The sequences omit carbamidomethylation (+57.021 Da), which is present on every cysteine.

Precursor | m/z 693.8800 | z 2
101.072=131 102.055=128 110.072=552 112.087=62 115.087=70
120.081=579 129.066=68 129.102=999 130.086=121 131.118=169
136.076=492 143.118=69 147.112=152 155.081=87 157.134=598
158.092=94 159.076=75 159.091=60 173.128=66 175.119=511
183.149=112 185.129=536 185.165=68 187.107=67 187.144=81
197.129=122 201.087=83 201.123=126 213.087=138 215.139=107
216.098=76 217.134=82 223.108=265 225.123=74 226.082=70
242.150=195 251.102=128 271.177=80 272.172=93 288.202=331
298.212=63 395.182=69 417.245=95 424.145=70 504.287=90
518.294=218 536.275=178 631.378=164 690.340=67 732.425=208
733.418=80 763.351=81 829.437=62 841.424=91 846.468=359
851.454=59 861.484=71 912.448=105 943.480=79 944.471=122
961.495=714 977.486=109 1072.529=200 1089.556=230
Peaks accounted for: 175.119 y1; 288.202 y2; 417.245 y3; 518.294 y4; 631.378 y5; 732.425 y6; 846.468 y7; 961.495 y8; 1089.556 y9; 185.129 b2; 298.212 b3; 158.092 y1-NH3; 271.177 y2-NH3; 829.437 y7-NH3; 943.480 y8-H2O; 944.471 y8-NH3; 1072.529 y9-NH3; 536.275 y9-H2O²⁺; 851.454 b8-H2O; 157.134 a2; 187.144 internal TL-CO; 197.129 internal TL-H2O; 215.139 internal TL; 216.098 internal NT; 242.150 internal LQ; 101.072 imm(Q); 102.055 imm(E); 112.087 imm(R-NH3)
Plausible peptides: {"ALLQN(deam)NTLTELR": "probable"}
Modified residues: deamidation on N5 | Molecular formula: C59H103N17O21 | Precursor error: -4.3 ppm | Source protein: Leiomodin-1 (LMOD1, P29536) | Residues the ladder does not order: A1-L2

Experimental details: The analysed material came from Homo sapiens. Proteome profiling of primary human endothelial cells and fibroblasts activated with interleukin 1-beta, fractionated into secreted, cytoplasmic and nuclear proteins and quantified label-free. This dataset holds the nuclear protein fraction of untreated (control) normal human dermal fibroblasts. Experimental condition: material: primary fibroblasts; treatment: untreated control; extract: nuclear protein fraction; method: LC-MS/MS Q Exactive, data-dependent, label-free. Protease used: trypsin. Ions fragmented via HCD.